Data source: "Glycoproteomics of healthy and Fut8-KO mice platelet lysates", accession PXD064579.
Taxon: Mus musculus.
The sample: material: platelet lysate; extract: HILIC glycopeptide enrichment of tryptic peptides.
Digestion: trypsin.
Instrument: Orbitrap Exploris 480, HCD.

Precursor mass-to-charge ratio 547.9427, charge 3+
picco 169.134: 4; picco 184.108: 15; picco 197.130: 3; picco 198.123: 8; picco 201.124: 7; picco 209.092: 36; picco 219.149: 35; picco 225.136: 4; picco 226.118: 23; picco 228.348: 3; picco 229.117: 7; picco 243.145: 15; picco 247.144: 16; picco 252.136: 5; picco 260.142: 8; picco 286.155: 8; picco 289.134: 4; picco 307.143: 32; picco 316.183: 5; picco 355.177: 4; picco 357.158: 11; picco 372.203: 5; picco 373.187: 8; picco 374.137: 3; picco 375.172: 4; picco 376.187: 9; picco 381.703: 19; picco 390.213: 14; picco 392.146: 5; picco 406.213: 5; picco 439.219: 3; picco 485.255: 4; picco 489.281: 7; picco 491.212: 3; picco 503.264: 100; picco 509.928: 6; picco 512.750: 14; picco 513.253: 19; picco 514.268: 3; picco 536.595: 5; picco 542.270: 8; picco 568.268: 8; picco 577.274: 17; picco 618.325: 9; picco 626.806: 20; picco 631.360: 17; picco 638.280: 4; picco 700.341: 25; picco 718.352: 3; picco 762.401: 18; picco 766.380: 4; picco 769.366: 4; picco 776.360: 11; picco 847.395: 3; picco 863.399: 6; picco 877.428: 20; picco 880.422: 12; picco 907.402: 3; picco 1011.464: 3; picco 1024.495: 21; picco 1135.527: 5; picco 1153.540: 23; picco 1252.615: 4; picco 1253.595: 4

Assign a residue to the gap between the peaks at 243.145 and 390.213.
Subtraction gives 147.068, which matches the residue mass of phenylalanine (F) (147.068).

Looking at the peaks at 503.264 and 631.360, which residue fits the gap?
They sit 128.096 apart, and that matches lysine (K) (residue mass 128.095).

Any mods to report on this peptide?
Yes - carbamidomethylation on C12.

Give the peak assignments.
y2: 307.143
y3: 406.213
y4: 503.264
y4++: 252.136
y5: 631.360
y5++: 316.183
y6: 762.401
y6++: 381.703
y7: 877.428
y7++: 439.219
y8: 1024.495
y8++: 512.750
y9: 1153.540
y9++: 577.274
y10: 1252.615
y10++: 626.806
y11++: 700.341
y12+++: 509.928
b2: 243.145
b3: 390.213
b4: 489.281
b5: 618.325
b7: 880.422
b8: 1011.464
y2-H2O: 289.134
y4-H2O: 485.255
y9-H2O: 1135.527
y9-H2O++: 568.268
b2-H2O: 225.136
b2-NH3: 226.118
b3-H2O: 372.203
b3-NH3: 373.187
b7-NH3: 863.399
p-NH3+++: 542.270
int PV-CO: 169.134
int PV: 197.130
int VE-CO: 201.124
int FV-CO: 219.149
int VE: 229.117
int FV: 247.144
int MK: 260.142
int PVC[Carbamidomethyl]: 357.158
int EFD-H2O: 374.137
int DMK: 375.172
int FVE: 376.187
int EFD: 392.146
int VEFD: 491.212

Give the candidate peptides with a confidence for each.
1. NKFVEFDMKPVC[Carbamidomethyl]K | very strong, 99%